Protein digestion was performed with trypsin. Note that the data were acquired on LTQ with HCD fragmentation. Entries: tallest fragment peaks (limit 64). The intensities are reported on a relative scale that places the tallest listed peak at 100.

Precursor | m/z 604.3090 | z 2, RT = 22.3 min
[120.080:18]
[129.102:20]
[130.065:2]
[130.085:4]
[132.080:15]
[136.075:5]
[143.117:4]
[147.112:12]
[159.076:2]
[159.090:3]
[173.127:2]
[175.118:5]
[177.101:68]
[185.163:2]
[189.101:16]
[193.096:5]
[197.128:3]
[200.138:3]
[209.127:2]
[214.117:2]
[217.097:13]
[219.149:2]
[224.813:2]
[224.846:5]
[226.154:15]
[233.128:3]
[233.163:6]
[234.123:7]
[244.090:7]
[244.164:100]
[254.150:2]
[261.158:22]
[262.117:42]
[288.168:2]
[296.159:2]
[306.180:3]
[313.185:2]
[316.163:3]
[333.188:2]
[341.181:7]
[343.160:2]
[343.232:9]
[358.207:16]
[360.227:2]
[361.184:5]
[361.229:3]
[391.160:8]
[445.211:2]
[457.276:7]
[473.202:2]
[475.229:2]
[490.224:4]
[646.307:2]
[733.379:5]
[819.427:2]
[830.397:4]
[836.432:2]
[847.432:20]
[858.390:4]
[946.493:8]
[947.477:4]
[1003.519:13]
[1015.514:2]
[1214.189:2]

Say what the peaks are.
120.080 is immonium F | 129.102 is y1-H2O | 130.085 is y1-NH3 | 147.112 is y1 | 177.101 is a1 | 214.117 is int VN | 226.154 is y2-H2O | 234.123 is a2 | 244.090 is int NE | 244.164 is y2 | 262.117 is b2 | 333.188 is a3 | 341.181 is y3-NH3 | 343.160 is int VNE | 358.207 is y3 | 361.184 is b3 | 391.160 is int NEF | 457.276 is y4 | 475.229 is b4 | 490.224 is int VNEF | 733.379 is y6 | 830.397 is y7-NH3 | 847.432 is y7 | 946.493 is y8 | 1003.519 is y9

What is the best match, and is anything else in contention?
[Carbamidomethyl]-FGVNEFVNPK [fairly high]